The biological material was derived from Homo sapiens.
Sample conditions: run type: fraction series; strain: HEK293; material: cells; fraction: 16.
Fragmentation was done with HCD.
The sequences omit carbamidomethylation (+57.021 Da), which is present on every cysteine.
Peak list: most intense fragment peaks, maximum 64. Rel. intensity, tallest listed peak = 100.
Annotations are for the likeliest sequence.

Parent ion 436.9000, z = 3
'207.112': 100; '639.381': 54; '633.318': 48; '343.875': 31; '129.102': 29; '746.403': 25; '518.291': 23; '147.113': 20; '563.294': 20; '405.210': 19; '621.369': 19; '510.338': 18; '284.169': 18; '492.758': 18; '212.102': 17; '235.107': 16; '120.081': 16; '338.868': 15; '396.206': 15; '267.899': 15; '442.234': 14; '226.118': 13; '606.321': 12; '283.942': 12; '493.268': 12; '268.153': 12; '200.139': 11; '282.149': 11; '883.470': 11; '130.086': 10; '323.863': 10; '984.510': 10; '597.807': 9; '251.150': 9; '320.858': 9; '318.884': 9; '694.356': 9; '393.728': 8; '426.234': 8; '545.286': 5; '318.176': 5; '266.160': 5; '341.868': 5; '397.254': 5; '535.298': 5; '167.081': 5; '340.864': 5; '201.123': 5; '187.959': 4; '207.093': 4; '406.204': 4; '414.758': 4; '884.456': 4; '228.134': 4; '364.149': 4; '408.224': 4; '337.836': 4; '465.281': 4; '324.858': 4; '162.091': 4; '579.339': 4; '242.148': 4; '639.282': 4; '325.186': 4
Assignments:
129.102 → y1-18
130.086 → y1-17
147.113 → y1
212.102 → b2
282.149 → b5^2
318.176 → y3
325.186 → b3
396.206 → b7^2
405.210 → y4
408.224 → b4-18
426.234 → b4
442.234 → y8^2
465.281 → LTHL internal
492.758 → y9^2
518.291 → y5
535.298 → a5
545.286 → b5-18
563.294 → b5
597.807 → y11-17^2
606.321 → y11^2
633.318 → y6
746.403 → y7
883.470 → y8
984.510 → y9
Leading candidate: PNLTHLN[+0.9840]LSGNK (99%)
Modifications: deamidation on N7
Formula: C56H93N17O19
Calculated mass: 1307.6834 Da
Precursor error: -4.0 ppm
Matched intensity: 41%
Bond coverage: 10 of 11
Precursor neutral mass: 1307.678 Da